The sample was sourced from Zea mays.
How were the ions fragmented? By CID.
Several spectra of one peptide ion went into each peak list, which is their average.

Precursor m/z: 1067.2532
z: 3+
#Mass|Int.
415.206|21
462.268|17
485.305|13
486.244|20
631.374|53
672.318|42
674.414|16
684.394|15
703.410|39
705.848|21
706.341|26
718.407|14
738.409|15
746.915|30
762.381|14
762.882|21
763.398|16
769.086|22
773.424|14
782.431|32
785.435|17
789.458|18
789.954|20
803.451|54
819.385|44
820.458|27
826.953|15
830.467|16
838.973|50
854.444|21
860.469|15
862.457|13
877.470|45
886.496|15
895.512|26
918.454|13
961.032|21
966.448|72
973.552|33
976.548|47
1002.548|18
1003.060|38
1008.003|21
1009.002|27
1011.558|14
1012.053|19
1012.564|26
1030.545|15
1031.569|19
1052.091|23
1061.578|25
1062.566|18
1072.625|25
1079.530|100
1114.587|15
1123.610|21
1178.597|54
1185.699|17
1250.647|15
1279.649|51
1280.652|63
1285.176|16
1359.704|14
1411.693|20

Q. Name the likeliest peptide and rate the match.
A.
1. LKEIFATGIVLGSYLALMTVIFFWAMHK, 99%

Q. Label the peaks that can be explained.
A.
- 415.206: y(3)
- 486.244: y(4)
- 672.318: y(5)
- 819.385: y(6)
- 966.448: y(7)
- 1079.530: y(8)
- 1178.597: y(9)
- 1279.649: y(10)
- 705.848: y(11)^2
- 762.381: y(12)^2
- 854.444: y(14)^2
- 1008.003: y(17)^2
- 1285.176: y(23)^2
- 631.374: b(5)
- 803.451: b(7)
- 860.469: b(8)
- 973.552: b(9)
- 1072.625: b(10)
- 1185.699: b(11)
- 746.915: b(14)^2
- 838.973: b(16)^2
- 895.512: b(17)^2
- 961.032: b(18)^2
- 1011.558: b(19)^2
- 684.394: b(6)-18
- 785.435: b(7)-18
- 738.409: b(14)-17^2
- 830.467: b(16)-17^2
- 886.496: b(17)-18^2
- 1002.548: b(19)-18^2
- 1052.091: b(20)-18^2
- 1061.578: precursor-17^3
- 706.341: y(11)^2 M+1
- 762.882: y(12)^2 M+1
- 1003.060: b(19)-18^2 M+1
- 1012.053: b(19)^2 M+1
- 1012.564: b(19)^2 M+2
- 1280.652: y(10) M+1

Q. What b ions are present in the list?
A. b5, b7, b8, b9, b10, b11, b14, b16, b17, b18 and b19.

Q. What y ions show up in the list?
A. y3, y4, y5, y6, y7, y8, y9, y10, y11, y12, y14, y17 and y23.

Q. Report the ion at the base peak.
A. m/z 1079.530 is labelled y(8), which refers to the last 8 residues (IFFWAMHK), charge 1+.